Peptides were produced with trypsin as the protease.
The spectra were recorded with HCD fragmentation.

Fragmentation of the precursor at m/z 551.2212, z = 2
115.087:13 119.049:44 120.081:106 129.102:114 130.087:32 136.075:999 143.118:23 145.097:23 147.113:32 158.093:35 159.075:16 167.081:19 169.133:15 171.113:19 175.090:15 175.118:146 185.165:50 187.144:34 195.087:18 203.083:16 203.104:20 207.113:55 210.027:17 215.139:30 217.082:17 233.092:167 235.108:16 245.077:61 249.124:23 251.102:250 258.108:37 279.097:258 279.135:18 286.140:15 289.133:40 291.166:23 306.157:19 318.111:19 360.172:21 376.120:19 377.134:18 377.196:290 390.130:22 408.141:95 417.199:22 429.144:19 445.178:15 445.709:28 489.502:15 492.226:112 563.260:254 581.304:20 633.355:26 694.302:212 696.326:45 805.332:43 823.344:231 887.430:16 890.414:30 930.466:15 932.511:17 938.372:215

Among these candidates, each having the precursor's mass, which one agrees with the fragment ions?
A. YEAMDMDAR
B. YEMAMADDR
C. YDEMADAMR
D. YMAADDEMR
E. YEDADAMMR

Candidate C. Looking at matched b and y ions, we get 3 for A, 2 for B, 10 for C, 3 for D and 5 for E.

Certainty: very strong
Matched peaks:
175.118  y1+
306.157  y2+
377.196  y3+
492.226  y4+
563.260  y5+
694.302  y6+
823.344  y7+
938.372  y8+
279.097  b2+
408.141  b3+
158.093  y1-NH3+
289.133  y2-NH3+
360.172  y3-NH3+
805.332  y7-H2O+
390.130  b3-H2O+
251.102  a2+
175.090  internal-MA-CO
203.083  internal-MA
217.082  internal-DE-CO
245.077  internal-DE
258.108  internal-ADA
318.111  internal-MAD
376.120  internal-DEM
136.075  imm(Y)